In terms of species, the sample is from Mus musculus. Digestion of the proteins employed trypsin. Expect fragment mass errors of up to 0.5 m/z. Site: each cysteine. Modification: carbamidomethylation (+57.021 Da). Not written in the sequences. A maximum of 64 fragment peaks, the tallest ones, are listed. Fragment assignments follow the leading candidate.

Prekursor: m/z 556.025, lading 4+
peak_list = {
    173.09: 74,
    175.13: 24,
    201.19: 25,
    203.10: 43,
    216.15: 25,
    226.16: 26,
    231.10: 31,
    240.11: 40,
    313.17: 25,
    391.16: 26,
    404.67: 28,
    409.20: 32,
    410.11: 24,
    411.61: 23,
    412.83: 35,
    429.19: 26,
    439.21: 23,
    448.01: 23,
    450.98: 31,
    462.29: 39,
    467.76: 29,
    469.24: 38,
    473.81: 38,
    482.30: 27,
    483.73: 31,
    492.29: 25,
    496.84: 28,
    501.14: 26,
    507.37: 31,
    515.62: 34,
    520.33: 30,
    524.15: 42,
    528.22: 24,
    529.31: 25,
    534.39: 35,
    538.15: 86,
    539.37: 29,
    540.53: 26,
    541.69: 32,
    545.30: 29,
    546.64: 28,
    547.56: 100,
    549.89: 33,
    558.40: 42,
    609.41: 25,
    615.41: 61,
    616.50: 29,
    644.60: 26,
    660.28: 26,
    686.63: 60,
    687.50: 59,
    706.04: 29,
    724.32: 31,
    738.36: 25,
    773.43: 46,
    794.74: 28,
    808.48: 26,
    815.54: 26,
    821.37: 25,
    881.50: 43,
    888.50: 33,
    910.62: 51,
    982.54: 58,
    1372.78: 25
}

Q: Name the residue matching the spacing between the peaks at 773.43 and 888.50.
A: Observed 115.07, residue mass 115.03, matched to aspartate (D).

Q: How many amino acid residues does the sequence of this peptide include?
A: A total of 22 residues.

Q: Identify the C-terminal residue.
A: It is lysine (K).

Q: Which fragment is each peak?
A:
  558.40 y5
  615.41 y6 +G
  773.43 y8 +SA
  888.50 y9 +D
  1372.78 y14
  501.14 y15 3+ +K
  794.74 y16 2+ +S
  173.09 b2 +TA
  473.81 b9 2+
  545.30 b5-H2O
  616.50 y6 M+1

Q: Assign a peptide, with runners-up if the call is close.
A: TATECASKPGTTQDSAGPSKVK, firm, 99%

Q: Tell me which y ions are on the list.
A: y5, y6, y8, y9, y14, y15 and y16.